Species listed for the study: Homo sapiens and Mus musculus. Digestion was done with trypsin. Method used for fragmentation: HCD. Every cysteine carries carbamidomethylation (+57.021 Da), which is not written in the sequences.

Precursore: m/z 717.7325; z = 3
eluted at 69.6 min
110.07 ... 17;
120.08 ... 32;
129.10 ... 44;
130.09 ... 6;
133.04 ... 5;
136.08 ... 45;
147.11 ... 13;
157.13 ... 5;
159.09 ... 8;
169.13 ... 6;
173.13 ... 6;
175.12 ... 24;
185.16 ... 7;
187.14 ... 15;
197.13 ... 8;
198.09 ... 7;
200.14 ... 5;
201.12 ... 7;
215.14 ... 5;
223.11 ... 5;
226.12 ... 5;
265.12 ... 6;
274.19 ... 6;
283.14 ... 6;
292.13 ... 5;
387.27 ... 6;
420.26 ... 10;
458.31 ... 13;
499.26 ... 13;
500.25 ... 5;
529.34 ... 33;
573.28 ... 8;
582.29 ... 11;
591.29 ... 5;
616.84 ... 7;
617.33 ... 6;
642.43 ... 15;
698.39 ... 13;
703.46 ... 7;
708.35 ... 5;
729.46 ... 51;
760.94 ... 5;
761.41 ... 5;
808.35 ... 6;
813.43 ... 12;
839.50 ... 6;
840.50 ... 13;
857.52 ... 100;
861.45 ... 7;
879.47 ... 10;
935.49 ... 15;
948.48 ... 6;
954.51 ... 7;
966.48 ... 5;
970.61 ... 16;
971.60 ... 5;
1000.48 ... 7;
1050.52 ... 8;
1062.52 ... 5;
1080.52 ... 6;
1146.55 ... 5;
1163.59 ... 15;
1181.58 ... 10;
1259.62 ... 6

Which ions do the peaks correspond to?
175.12: y_1 +R, 274.19: y_2 +V, 387.27: y_3 +I, 458.31: y_4 +A, 529.34: y_5 +A, 642.43: y_6 +L, 729.46: y_7 +S, 857.52: y_8 +Q, 970.61: y_9 +I, 617.33: b_5, 879.47: b_7 +VY, 966.48: b_8 +S, 1080.52: b_9 +N, 1181.58: b_10 +T, 591.29: b_10(2+), 839.50: y_8-H2O, 840.50: y_8-NH3, 420.26: y_8-H2O(2+), 500.25: b_4-H2O, 698.39: b_6-H2O, 861.45: b_7-H2O, 948.48: b_8-H2O, 1062.52: b_9-H2O, 1163.59: b_10-H2O, 582.29: b_10-H2O(2+), 265.12: a_2, 169.13: PV-CO internal, 173.13: SL-CO internal, 187.14: TI-CO internal, 197.13: PV internal, 201.12: SL internal, 215.14: TI internal, 136.08: Imm-Y

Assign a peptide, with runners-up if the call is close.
{"Q[+0.9840]YKPVVYSNTIQSLAAIVR": "probable, 85%", "QYKPVVYSN[+0.9840]TIQSLAAIVR": "unlikely, 10%"}

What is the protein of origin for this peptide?
Guanine nucleotide-binding protein G(o) subunit alpha (GNAO1, P09471, Homo sapiens), residues 68 to 86; number of other genes with the same peptide: 1.

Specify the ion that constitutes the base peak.
m/z 857.52 = y_8; the last 8 residues (QSLAAIVR), charge 1+.